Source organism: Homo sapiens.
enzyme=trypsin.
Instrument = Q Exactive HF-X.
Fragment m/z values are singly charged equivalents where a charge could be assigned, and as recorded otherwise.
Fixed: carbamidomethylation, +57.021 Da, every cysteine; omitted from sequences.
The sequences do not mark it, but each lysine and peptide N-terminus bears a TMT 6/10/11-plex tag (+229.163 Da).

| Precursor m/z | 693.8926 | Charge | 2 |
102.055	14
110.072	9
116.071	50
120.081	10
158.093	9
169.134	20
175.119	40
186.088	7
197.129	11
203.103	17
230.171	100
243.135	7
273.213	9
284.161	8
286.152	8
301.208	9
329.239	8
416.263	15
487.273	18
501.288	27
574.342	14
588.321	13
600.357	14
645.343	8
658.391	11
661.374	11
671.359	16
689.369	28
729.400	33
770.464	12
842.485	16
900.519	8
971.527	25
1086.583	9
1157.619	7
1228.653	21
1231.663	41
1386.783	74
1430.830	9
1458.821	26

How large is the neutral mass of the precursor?
Evaluating 2 × (m/z − 1.00728) gives 1385.771 Da.

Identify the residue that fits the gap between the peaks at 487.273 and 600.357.
Difference 113.084, in line with leucine or isoleucine (L/I) (residue mass 113.084).

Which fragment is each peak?
175.119 -> y1+ +R, 416.263 -> y3+ +LQ, 658.391 -> y5+ +LE, 900.519 -> y7+ +IE, 1086.583 -> y9+ +GE, 301.208 -> b1+ +A, 487.273 -> b3+ +GE, 600.357 -> b4+ +I, 729.400 -> b5+ +E, 842.485 -> b6+ +L, 971.527 -> b7+ +E, 158.093 -> y1-NH3+, 286.152 -> y2-NH3+, 273.213 -> a1+, 1386.783 -> precursor+, 102.055 -> imm(E), 230.171 -> cleaved tag

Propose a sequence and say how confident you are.
AGEIELELQR
Conf.: 99%

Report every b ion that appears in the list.
b1, b3, b4, b5, b6 and b7.

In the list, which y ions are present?
y1, y3, y5, y7 and y9.